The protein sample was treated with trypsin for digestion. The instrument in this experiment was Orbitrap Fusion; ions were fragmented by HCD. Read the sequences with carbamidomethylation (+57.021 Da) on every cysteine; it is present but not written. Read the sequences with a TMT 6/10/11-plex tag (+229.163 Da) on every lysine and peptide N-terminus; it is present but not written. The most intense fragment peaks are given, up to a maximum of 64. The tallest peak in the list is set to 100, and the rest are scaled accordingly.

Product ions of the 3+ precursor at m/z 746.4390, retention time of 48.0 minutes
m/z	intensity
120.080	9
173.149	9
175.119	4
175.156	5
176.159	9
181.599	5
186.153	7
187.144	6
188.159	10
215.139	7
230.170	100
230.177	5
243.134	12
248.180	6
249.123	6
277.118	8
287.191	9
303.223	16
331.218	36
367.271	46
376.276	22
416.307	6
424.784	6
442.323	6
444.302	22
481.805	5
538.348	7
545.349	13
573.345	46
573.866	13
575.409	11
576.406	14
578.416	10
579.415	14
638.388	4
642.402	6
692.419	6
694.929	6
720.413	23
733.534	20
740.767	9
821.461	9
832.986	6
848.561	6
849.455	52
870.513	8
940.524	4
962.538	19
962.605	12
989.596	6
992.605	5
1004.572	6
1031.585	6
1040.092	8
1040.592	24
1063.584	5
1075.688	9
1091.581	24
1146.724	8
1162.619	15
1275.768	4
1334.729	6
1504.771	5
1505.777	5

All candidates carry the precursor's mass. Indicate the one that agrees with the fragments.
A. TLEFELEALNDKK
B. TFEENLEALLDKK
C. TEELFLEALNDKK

It is A, TLEFELEALNDKK. Matched b and y ions: 24 for A, 7 for B and 20 for C.

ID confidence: almost certain
Fragment assignments: 120.080 [imm(F)]; 215.139 [int(LE-CO)]; 230.170 [intact tag]; 243.134 [int(LE)]; 249.123 [int(EF-CO)]; 277.118 [int(EF)]; 303.223 [a1]; 331.218 [b1]; 367.271 [y2++]; 376.276 [y1]; 416.307 [a2]; 424.784 [y3++]; 444.302 [b2]; 481.805 [y4++]; 538.348 [y5++]; 545.349 [a3]; 573.345 [b3]; 573.866 [y6++]; 638.388 [y7++]; 692.419 [a4]; 694.929 [y8++]; 720.413 [b4]; 733.534 [y2]; 740.767 [precursor-NH3+++]; 821.461 [a5]; 832.986 [y10++]; 848.561 [y3]; 849.455 [b5]; 962.538 [b6]; 962.605 [y4]; 1063.584 [a7]; 1075.688 [y5]; 1091.581 [b7]; 1146.724 [y6]; 1162.619 [b8]; 1275.768 [y7]; 1504.771 [b11]; 1505.777 [b11 iso1]